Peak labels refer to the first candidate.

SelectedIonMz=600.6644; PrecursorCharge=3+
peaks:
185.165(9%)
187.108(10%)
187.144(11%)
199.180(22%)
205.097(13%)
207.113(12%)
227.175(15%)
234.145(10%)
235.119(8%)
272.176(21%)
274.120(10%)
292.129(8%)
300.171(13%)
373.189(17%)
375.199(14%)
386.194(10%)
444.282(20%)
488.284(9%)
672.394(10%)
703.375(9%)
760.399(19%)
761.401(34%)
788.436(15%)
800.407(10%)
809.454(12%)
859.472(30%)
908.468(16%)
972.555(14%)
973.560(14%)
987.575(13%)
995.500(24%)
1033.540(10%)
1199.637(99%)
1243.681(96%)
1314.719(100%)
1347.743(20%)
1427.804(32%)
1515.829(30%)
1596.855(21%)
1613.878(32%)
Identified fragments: 234.145 = y2 +SK, 444.282 = y4 +PL, 672.394 = y6 +VE, 809.454 = y7 +H, 1033.540 = y9 +SH, 1243.681 = y11 +PL, 1314.719 = y12 +A, 1427.804 = y13 +L, 1613.878 = y14 +W, 187.108 = b2 +SV, 373.189 = b3 +W, 1596.855 = y14-NH3, 272.176 = int. WL-CO, 300.171 = int. WL
Sequence: SVWLAPLSHHVEPLSK
Match confidence: 0.99
Modifications: none | Calculated mass: 1798.9730 Da | Mass error: -0.9 ppm | Share of listed intensity explained: 45% | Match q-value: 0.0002 | From protein: DNA mismatch repair protein MSH2 (MSH2, P25847) | Location: 451-466 | Observed mass: 1798.971 Da | Stretches of unproven order: S1-V2, P6-L7, S8-H9, V11-E12, P13-L14, S15-K16

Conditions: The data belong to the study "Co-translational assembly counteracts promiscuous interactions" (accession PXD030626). The biological material was derived from Saccharomyces cerevisiae. Recorded for this sample: material: affinity pull-down eluate. Digestion enzyme: trypsin. The peptides were measured on Orbitrap Fusion Lumos. Multiply charged fragments may be listed at their singly charged m/z, since the data were charge-deconvoluted.